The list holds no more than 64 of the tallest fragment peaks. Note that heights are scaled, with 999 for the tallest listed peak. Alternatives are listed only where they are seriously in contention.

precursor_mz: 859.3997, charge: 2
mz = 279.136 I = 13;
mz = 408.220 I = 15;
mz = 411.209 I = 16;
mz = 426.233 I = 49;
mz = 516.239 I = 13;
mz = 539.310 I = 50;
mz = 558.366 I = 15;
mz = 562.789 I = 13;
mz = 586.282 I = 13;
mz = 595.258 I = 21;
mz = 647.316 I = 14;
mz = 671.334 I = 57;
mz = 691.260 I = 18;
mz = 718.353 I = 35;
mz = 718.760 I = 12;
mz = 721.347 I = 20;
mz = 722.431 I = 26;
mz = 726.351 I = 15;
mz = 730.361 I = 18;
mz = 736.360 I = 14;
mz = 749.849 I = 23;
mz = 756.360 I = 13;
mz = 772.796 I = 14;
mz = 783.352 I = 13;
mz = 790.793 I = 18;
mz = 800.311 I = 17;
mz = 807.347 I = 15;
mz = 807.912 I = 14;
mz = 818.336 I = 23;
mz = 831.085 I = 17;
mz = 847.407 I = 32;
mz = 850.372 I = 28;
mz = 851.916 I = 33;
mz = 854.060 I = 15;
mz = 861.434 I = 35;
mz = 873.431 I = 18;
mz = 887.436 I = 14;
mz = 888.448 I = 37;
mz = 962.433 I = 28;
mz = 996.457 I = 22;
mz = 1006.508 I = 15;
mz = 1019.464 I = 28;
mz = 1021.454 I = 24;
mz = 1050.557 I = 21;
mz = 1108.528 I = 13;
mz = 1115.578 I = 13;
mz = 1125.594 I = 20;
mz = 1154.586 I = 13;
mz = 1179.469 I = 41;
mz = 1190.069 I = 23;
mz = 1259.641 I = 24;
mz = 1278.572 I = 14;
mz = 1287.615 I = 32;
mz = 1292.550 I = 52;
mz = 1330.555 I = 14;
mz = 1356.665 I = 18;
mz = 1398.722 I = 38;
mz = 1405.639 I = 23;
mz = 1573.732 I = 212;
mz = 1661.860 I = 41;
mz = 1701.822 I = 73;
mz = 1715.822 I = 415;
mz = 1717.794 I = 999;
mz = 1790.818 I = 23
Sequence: GSPAIIC(cam)GDEAEEELK 99%
Chemical formula: C71H116N18O29S
Theoretical neutral mass: 1716.7876 Da
Share of listed intensity explained: 20%
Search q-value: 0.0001
Annotation: 647.32 (y5), 718.35 (y6), 847.41 (y7), 962.43 (y8), 1019.46 (y9), 1179.47 (y10), 1292.55 (y11), 1405.64 (y12), 1573.73 (y14), 426.23 (b5), 539.31 (b6), 756.36 (b8), 408.22 (b5-H2O), 850.37 (precursor-H2O++)

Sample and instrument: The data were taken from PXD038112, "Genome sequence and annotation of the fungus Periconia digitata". Origin (species): Periconia digitata. Proteolytic enzyme: trypsin. Acquisition instrument: timsTOF Pro.